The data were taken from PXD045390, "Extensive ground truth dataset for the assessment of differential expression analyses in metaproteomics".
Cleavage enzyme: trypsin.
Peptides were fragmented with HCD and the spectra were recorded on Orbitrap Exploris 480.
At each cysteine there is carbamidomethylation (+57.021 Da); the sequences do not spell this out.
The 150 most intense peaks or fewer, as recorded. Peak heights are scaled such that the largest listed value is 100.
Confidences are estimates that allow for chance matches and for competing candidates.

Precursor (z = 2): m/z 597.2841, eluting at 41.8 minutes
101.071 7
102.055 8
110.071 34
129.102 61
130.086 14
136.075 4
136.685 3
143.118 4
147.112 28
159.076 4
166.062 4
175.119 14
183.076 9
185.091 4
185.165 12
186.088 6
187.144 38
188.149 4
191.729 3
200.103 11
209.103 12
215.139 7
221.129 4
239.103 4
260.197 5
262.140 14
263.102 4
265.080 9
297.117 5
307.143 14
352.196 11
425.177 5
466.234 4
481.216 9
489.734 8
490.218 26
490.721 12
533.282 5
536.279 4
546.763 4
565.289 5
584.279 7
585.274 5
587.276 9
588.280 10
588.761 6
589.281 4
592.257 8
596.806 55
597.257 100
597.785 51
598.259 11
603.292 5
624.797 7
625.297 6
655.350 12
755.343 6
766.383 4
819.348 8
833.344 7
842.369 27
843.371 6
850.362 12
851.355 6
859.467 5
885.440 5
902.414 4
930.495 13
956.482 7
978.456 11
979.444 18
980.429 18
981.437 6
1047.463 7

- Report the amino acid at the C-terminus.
  Lysine, written K.

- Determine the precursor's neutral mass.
  1192.554 Da, from (m/z − 1.00728) × 2.

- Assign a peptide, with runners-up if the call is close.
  {"TLHSCYGLDK": "99%"}

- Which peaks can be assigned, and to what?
  110.07 -> H immonium, 129.10 -> y1-H2O, 130.09 -> y1-NH3, 136.08 -> Y immonium, 147.11 -> y1, 187.14 -> a2, 188.15 -> a2 M+1, 215.14 -> b2, 262.14 -> y2, 352.20 -> b3, 481.22 -> y8-H2O²⁺, 490.22 -> y8²⁺, 490.72 -> y8²⁺ M+1, 546.76 -> y9²⁺, 588.28 -> precursor-H2O²⁺, 588.76 -> precursor-NH3²⁺, 755.34 -> y6, 819.35 -> b7, 842.37 -> y7, 843.37 -> y7 M+1, 979.44 -> y8, 1047.46 -> b9

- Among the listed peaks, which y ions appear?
  y1, y2, y6, y7, y8 and y9.

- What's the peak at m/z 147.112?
  The ion y1 gives the peak at m/z 147.112; it corresponds to the last residue (K), charge 1+.

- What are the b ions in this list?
  b2, b3, b7 and b9.